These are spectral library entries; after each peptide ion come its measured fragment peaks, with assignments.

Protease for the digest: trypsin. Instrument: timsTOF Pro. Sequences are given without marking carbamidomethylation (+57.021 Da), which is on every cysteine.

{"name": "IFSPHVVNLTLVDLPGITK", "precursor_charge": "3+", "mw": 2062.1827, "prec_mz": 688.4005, "productMz": [233.170, 240.169, 248.166, 257.127, 261.155, 268.167, 274.112, 306.143, 306.185, 341.688, 349.153, 362.244, 369.240, 382.218, 383.192, 383.708, 416.229, 424.726, 429.240, 430.208, 433.693, 444.223, 448.218, 448.746, 465.224, 466.752, 469.758, 482.908, 488.244, 489.757, 504.277, 515.321, 516.306, 516.377, 520.284, 521.832, 523.226, 531.308, 534.297, 537.798, 540.818, 542.329, 545.806, 546.283, 550.308, 554.803, 555.315, 555.348, 568.294, 574.323, 591.274, 596.348, 602.347, 604.229, 612.353, 628.399, 670.262, 675.971, 677.653, 681.361, 683.065, 683.829, 685.669, 696.380, 704.333, 733.389, 735.455, 743.426, 743.461, 747.460, 775.039, 780.452, 783.420, 789.407, 813.472, 826.499, 842.497, 848.451, 859.005, 860.774, 872.407, 881.427, 881.471, 890.787, 894.482, 902.513, 928.487, 942.466, 955.580, 957.528, 990.542, 993.874, 998.595, 1007.559, 1010.574, 1056.617, 1091.603, 1204.682, 1206.039, 1363.750], "ab": [7, 6, 5, 6, 11, 9, 7, 6, 7, 8, 6, 5, 7, 7, 7, 6, 10, 5, 7, 5, 5, 6, 5, 7, 6, 6, 6, 8, 6, 6, 11, 56, 10, 5, 10, 8, 10, 6, 8, 9, 5, 6, 15, 7, 7, 11, 15, 8, 7, 6, 6, 6, 22, 8, 15, 56, 5, 7, 5, 6, 6, 6, 7, 10, 6, 6, 38, 81, 12, 7, 6, 18, 6, 14, 10, 6, 100, 8, 6, 8, 6, 8, 11, 6, 31, 17, 5, 6, 36, 7, 7, 6, 5, 9, 6, 17, 45, 20, 6, 10], "label": ["", "", "", "", "b2", "", "", "", "y6-NH3^2", "", "", "", "", "", "DLPG internal", "", "", "", "", "", "", "", "", "", "", "", "", "", "", "", "b9^2", "y5", "", "", "", "", "", "", "", "", "", "", "b10-H2O^2", "", "", "b10^2", "", "", "", "", "", "", "b11-H2O^2", "", "", "y6", "", "", "", "b6", "", "", "", "", "", "", "", "y7", "", "", "", "b7", "", "", "", "", "y8", "", "", "", "", "", "", "", "b8", "", "", "", "y9", "", "b9-NH3", "", "", "b9", "", "y10", "b10-NH3", "b11-NH3", "", ""]}
Match confidence: near certain, 99%